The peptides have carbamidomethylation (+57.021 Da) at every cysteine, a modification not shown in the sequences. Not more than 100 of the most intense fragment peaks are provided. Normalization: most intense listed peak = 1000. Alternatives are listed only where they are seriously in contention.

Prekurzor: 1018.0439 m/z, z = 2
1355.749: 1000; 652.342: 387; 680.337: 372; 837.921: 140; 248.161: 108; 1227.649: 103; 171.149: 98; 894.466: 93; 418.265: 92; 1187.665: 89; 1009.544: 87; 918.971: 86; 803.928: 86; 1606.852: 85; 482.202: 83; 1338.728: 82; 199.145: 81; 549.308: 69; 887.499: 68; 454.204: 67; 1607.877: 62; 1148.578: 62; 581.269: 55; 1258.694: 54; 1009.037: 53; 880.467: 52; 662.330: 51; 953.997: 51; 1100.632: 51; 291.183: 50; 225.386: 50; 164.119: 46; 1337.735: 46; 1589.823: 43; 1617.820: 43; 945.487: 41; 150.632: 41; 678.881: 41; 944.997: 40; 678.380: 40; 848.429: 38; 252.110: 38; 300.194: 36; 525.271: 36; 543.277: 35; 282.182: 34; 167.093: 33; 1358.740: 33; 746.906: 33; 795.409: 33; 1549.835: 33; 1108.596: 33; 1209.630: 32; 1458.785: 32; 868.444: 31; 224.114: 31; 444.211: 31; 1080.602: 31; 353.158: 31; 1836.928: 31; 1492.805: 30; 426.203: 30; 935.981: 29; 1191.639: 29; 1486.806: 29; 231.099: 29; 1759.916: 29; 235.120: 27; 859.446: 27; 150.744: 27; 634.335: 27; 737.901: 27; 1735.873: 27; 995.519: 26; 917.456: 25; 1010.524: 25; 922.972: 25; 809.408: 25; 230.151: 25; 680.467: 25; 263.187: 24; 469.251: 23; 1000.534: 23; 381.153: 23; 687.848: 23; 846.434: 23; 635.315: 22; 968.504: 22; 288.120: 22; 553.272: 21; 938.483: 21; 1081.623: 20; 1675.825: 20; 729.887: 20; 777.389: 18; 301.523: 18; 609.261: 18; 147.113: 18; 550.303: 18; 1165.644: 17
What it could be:
  VVTEGGHPASGRPQLMGITK, very high, 99%
Molecular formula: C87H147N27O27S; Calculated mass: 2034.0680 Da; Error: +2.6 ppm; Species: Streptomyces peucetius; Residues whose order the peaks leave open: G11-R12, P13-L15
Peak identities:
147.113 y1
171.149 a2
199.145 b2
230.151 y2-H2O
231.099 int. TE
235.120 int. HP
248.161 y2
252.110 int. GGH
282.182 b3-H2O
288.120 int. TEG
300.194 b3
381.153 int. EGGH
418.265 y4
469.251 int. PASGR
525.271 b6-H2O
543.277 b6
549.308 y5
652.342 a7
662.330 b7-H2O
678.380 y13²⁺
678.881 y13²⁺ iso1
680.337 b7
737.901 y14-H2O²⁺
746.906 y14²⁺
777.389 b8
795.409 y16-NH3²⁺
803.928 y16²⁺
809.408 b16²⁺
837.921 b17²⁺
848.429 b9
859.446 y17-H2O²⁺
868.444 y17²⁺
887.499 y8
894.466 b18²⁺
917.456 b10-H2O
918.971 y18²⁺
935.981 b19-H2O²⁺
944.997 b19²⁺
968.504 y19²⁺
1009.037 p-H2O²⁺
1009.544 p-NH3²⁺
1100.632 y10
1148.578 b12
1187.665 y11
1258.694 y12
1337.735 y13-H2O
1338.728 y13-NH3
1355.749 y13
1492.805 y14
1549.835 y15
1589.823 y16-NH3
1606.852 y16
1617.820 b16
1735.873 y17
1836.928 y18

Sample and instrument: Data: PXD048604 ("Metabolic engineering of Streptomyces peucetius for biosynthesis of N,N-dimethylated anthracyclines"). The sample derives from Streptomyces peucetius subsp. caesius. Proteins were proteolysed with trypsin. Instrument: Q Exactive HF; fragmentation: HCD.